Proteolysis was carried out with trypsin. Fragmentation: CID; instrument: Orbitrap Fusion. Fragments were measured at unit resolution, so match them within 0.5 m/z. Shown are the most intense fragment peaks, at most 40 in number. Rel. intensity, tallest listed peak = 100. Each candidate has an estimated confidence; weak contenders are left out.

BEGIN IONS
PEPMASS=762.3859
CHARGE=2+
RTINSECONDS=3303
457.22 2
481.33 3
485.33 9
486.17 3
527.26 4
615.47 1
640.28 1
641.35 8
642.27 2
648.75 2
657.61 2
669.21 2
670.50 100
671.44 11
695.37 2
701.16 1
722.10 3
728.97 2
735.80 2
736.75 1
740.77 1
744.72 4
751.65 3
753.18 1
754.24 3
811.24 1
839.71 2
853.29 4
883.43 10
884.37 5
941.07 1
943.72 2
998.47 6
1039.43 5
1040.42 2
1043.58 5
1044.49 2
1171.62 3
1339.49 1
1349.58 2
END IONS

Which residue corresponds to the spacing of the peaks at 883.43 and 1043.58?
The spacing comes out at 160.15. That corresponds to cysteine (C) with carbamidomethylation, residue mass 160.03.

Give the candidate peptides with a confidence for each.
ALPAGAC(cam)PDWPNVR [99%]

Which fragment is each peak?
485.33 = y4, 883.43 = y7, 1043.58 = y8, 1171.62 = y10, 670.50 = y12^2, 481.33 = b6, 641.35 = b7, 853.29 = b9, 1039.43 = b10, 1349.58 = b13, 486.17 = y4+i, 642.27 = b7+i, 884.37 = y7+i, 1040.42 = b10+i, 1044.49 = y8+i

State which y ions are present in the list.
y4, y7, y8, y10 and y12.

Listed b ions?
b6, b7, b9, b10 and b13.

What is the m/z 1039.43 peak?
The peak at m/z 1039.43 comes from b10, that is, the first 10 residues (ALPAGACPDW), charge 1+.

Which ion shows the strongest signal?
The peak at m/z 670.50 belongs to y12^2, i.e. the last 12 residues (PAGACPDWPNVR), charge 2+.